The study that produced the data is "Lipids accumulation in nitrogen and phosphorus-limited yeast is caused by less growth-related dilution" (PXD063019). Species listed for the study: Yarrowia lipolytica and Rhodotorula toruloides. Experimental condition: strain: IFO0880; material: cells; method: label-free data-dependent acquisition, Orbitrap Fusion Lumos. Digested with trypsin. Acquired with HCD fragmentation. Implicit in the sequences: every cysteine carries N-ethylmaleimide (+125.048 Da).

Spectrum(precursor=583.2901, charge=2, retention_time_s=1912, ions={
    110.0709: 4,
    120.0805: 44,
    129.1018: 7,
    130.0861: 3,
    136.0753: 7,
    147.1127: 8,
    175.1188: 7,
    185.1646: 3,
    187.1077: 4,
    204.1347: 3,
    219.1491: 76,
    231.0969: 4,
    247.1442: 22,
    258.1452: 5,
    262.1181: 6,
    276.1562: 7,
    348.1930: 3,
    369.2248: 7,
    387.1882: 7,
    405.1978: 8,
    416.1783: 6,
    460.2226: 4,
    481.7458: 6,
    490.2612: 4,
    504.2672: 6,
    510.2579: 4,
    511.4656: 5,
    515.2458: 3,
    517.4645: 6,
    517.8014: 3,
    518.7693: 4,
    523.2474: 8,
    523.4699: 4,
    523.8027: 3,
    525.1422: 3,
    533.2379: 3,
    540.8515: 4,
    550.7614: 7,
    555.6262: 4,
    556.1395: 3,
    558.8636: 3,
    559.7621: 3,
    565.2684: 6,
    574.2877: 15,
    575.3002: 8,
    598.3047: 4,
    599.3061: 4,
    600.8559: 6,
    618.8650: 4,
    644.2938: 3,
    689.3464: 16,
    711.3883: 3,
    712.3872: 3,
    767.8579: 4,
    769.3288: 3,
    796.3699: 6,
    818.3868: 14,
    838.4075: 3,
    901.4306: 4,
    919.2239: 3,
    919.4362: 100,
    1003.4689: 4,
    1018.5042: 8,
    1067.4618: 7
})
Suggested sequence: FVTENAVEEK
ID confidence: high
Lower-ranked matches: n/a
Chemical formula: C51H80N12O19
Calculated mass: 1164.5663 Da
Error: -0.5 ppm
Intensity explained: 67%
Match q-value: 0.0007
Measured neutral mass: 1164.566 Da
Order taken from the database: none
Matched peaks: 147.1127 is y1 +K, 276.1562 is y2 +E, 405.1978 is y3 +E, 504.2672 is y4 +V, 575.3002 is y5 +A, 689.3464 is y6 +N, 818.3868 is y7 +E, 919.4362 is y8 +T, 460.2226 is y8++, 1018.5042 is y9 +V, 247.1442 is b2 +FV, 348.1930 is b3 +T, 129.1018 is y1-H2O, 130.0861 is y1-NH3, 258.1452 is y2-H2O, 387.1882 is y3-H2O, 901.4306 is y8-H2O, 219.1491 is a2, 574.2877 is precursor-H2O++, 231.0969 is int. TE, 416.1783 is int. TENA, 120.0805 is immonium F